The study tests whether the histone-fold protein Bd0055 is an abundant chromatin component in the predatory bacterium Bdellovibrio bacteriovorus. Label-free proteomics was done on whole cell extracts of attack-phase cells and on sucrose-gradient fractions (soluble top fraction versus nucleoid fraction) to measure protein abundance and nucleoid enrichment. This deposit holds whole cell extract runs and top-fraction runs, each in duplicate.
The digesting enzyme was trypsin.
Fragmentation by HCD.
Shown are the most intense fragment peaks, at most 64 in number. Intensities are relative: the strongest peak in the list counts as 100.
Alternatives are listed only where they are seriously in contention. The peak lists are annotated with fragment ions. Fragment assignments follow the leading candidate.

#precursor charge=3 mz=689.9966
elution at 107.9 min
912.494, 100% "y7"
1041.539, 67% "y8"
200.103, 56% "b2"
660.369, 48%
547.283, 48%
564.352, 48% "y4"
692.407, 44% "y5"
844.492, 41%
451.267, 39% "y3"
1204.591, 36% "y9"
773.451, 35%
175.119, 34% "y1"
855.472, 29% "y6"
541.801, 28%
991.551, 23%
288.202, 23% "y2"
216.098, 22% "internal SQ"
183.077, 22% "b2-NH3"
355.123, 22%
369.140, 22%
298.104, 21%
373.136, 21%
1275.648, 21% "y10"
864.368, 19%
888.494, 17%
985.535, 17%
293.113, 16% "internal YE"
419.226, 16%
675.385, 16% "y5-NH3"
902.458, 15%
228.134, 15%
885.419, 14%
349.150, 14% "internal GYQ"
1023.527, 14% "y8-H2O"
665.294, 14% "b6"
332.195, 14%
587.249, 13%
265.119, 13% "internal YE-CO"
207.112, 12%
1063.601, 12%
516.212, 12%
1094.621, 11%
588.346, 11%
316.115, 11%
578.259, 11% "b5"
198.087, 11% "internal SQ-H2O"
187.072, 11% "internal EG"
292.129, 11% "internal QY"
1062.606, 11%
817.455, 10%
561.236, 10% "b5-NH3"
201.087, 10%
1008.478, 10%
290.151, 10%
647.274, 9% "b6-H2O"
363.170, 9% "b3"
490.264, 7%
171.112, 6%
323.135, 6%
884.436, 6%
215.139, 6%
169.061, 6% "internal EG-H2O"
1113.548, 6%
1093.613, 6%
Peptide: AQYSQSQAYEGYQLYLR, confident
Molecular formula: C93H134N24O30
Calculated monoisotopic mass: 2066.9698 Da
Error: -0.9 ppm
Share of listed intensity explained: 53%
Protein's organism: Bdellovibrio bacteriovorus
Neutral mass: 2066.968 Da
Order not fixed by the main ion series: A1-Q2, S4-Q5